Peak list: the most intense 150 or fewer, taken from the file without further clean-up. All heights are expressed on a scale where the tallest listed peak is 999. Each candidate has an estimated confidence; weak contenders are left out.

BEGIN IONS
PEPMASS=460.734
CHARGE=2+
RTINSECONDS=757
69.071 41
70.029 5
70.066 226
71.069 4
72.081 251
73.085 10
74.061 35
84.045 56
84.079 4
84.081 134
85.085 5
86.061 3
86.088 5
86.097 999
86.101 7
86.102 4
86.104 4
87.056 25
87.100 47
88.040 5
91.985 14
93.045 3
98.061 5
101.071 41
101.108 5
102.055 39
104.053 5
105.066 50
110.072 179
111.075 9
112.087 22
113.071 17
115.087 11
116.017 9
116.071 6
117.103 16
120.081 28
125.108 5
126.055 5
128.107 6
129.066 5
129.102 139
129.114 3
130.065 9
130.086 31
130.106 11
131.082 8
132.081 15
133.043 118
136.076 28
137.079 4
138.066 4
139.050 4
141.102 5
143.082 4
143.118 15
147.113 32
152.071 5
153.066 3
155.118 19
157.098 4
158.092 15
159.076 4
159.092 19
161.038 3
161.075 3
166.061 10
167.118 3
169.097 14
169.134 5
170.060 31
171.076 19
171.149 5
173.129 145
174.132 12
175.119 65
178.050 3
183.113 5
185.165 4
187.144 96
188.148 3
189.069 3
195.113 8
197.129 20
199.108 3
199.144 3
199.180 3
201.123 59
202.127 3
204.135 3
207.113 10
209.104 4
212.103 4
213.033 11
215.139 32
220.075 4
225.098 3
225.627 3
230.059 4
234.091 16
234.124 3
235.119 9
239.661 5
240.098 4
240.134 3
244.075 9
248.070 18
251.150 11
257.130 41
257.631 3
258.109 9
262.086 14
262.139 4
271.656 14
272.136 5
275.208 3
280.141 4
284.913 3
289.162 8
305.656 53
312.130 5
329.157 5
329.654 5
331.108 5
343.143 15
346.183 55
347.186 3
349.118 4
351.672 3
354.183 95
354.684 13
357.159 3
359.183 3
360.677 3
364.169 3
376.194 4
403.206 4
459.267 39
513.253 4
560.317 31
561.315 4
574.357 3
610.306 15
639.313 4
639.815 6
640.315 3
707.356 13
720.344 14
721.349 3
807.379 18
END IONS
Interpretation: ISC(cam)TIGNR, probability 0.98
Chemical formula: C36H65N13O13S; Bond coverage: 6 of 7; Residues the ladder does not order: T4-I5
Ions assigned: y1 = 175.119, y2 = 289.162, y3 = 346.183, y5 = 560.317, y6 = 720.344, y6 2+ = 360.677, y7 = 807.379, b2 = 201.123, y1-NH3 = 158.092, y2-NH3 = 272.136, y3-NH3 = 329.157, y5-H2O 2+ = 271.656, y6-H2O 2+ = 351.672, b2-H2O = 183.113, b3-H2O = 343.143, a2 = 173.129, int(TI-CO) = 187.144, int(TI-H2O) = 197.129, int(TI) = 215.139, int(SC(cam)-CO) = 220.075, int(SC(cam)-H2O) = 230.059, int(C(cam)T-CO) = 234.091, int(C(cam)T-H2O) = 244.075, int(SC(cam)) = 248.070, int(C(cam)T) = 262.086, int(SC(cam)T-H2O) = 331.108, int(SC(cam)T) = 349.118, imm T = 74.061, imm L/I = 86.097, imm N = 87.056, imm R-NH3 = 112.087, imm R = 129.114, imm C(cam) = 133.043, a2 M+1 = 174.132, int(TI-CO) M+1 = 188.148, b2 M+1 = 202.127, y3 M+1 = 347.186, y5 M+1 = 561.315, y6 M+1 = 721.349

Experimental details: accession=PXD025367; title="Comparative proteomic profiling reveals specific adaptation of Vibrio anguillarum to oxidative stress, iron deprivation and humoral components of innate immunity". Sample details: organism: Vibrio anguillarum. Proteins were digested with trypsin. Precursors were fragmented using HCD; instrument: Q Exactive.